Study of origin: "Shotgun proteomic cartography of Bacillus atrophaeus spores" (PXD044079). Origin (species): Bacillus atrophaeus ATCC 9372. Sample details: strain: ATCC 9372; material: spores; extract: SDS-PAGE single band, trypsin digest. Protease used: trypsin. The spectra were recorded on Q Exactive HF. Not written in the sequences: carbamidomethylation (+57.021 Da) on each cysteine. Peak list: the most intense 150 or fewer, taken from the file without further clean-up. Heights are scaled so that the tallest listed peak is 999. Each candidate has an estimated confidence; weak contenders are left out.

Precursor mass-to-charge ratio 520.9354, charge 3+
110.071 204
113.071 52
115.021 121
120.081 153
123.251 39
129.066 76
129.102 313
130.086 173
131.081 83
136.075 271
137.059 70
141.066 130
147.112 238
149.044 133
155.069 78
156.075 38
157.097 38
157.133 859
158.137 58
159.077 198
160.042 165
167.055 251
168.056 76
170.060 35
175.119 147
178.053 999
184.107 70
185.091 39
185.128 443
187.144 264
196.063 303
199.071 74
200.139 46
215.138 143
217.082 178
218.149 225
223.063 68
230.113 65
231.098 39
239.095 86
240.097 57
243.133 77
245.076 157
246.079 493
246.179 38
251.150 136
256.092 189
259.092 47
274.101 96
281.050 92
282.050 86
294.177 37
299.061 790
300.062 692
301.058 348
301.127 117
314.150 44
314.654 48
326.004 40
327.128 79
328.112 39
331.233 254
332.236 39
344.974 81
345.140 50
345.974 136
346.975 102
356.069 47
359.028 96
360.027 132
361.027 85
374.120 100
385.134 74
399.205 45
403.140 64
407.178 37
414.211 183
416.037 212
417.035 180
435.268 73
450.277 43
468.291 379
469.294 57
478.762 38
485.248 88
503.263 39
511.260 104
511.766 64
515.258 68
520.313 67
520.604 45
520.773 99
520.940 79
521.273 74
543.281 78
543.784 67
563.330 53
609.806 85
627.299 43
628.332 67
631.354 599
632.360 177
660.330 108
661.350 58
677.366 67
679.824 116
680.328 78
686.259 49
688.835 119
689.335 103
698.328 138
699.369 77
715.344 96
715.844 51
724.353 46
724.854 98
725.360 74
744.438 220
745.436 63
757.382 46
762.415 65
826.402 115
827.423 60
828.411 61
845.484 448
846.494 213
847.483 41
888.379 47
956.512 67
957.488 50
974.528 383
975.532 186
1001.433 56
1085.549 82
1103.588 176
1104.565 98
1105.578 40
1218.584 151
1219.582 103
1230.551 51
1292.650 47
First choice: LAGTDEETIYHLAK, probability 99%
Modifications: none | Intensity explained: 41% | Bond coverage: 12 of 13 | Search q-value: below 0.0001 | Source protein: UDP-N-acetylglucosamine 2-epimerase (non-hydrolyzing) (BATR1942_15730, A0ABM5M1R5) | Species: Bacillus atrophaeus | Neutral mass: 1559.784 Da | Order not shown by the fragments: D5-E6
What each peak is:
| m/z | ion |
|---|---|
| 110.071 | immonium H |
| 129.102 | y1-18 |
| 130.086 | y1-17 |
| 136.075 | immonium Y |
| 147.112 | y1 |
| 157.133 | a2 |
| 158.137 | a2+i |
| 185.128 | b2 |
| 200.139 | y2-18 |
| 218.149 | y2 |
| 230.113 | AGT internal |
| 256.092 | GTD-18 internal |
| 274.101 | GTD internal |
| 331.233 | y3 |
| 332.236 | y3+i |
| 345.140 | AGTD internal |
| 374.120 | DEE internal |
| 414.211 | IYH internal |
| 468.291 | y4 |
| 469.294 | y4+i |
| 478.762 | y8-18^2 |
| 485.248 | YHLA internal |
| 515.258 | p-17^3 |
| 543.281 | y9-18^2 |
| 543.784 | y9-18^2+i |
| 609.806 | y10^2 |
| 631.354 | y5 |
| 632.360 | y5+i |
| 660.330 | y11^2 |
| 679.824 | y12-18^2 |
| 680.328 | y12-18^2+i |
| 688.835 | y12^2 |
| 689.335 | y12^2+i |
| 715.344 | y13-18^2 |
| 715.844 | y13-18^2+i |
| 724.353 | y13^2 |
| 744.438 | y6 |
| 745.436 | y6+i |
| 845.484 | y7 |
| 846.494 | y7+i |
| 956.512 | y8-18 |
| 974.528 | y8 |
| 975.532 | y8+i |
| 1085.549 | y9-18 |
| 1230.551 | b11 |